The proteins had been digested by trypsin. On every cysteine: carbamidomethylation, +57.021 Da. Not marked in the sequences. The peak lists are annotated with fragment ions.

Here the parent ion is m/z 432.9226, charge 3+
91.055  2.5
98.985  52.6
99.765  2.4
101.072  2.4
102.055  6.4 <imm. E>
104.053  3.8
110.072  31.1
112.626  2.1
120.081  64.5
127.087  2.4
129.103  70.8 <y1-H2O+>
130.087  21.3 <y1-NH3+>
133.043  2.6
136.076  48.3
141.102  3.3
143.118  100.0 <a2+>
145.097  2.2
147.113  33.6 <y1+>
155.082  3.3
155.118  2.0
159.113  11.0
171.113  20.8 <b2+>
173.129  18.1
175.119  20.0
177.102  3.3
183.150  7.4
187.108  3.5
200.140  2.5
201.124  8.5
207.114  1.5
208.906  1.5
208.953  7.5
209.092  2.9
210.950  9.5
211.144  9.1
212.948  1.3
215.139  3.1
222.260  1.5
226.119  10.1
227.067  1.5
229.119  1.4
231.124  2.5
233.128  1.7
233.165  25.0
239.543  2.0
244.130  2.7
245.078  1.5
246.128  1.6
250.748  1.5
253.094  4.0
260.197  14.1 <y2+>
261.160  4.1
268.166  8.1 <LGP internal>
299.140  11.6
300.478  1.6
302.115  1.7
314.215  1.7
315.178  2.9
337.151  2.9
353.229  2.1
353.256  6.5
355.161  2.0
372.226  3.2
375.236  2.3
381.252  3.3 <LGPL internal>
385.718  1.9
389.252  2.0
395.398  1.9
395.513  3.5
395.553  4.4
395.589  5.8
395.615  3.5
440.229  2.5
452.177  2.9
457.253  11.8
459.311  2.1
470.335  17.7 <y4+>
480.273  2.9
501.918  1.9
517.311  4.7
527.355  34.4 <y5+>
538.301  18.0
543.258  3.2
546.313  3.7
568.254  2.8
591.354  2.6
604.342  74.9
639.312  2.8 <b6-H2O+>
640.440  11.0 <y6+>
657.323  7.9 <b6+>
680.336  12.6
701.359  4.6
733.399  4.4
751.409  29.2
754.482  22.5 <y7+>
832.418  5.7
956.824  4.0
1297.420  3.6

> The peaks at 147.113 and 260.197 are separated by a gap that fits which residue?
The separation is 113.084, consistent with leucine or isoleucine (L/I) at residue mass 113.084.

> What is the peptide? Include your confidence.
AVEDKNLGPLIK (confident)

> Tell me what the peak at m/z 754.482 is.
It is y7+ at m/z 754.482: the last 7 residues (NLGPLIK), charge 1+.

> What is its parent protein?
NADH-ubiquinone oxidoreductase 75 kDa subunit, mitochondrial (A0A3Q0KEP5), residues 198 to 209.

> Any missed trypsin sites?
Missed after K5; count 1.